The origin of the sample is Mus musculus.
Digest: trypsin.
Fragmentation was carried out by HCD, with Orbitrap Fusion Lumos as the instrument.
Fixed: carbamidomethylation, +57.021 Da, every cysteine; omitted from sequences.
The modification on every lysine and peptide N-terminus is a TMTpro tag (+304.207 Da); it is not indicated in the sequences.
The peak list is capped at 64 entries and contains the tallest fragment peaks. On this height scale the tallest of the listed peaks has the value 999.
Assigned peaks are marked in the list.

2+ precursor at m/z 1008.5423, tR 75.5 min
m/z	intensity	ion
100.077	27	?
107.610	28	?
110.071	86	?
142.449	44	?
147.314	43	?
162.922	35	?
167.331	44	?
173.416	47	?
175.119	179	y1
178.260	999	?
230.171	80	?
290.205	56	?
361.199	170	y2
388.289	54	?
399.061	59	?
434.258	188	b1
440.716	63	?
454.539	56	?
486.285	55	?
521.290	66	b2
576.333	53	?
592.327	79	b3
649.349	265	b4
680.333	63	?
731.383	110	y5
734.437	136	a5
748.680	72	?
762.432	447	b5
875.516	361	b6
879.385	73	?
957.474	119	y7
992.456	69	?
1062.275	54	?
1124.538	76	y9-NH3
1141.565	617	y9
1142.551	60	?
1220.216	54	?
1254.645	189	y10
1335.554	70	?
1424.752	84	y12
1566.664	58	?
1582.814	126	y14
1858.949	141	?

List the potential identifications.
ESAGLIPSPELQEWR
Chance of being right: 99%
Other candidates: none close

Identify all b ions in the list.
b1, b2, b3, b4, b5 and b6.

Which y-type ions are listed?
y1, y2, y5, y7, y9, y10, y12 and y14.

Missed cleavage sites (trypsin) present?
Count: 0.

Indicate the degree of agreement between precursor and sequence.
The expected m/z is 1008.5397, making the error +2.6 ppm.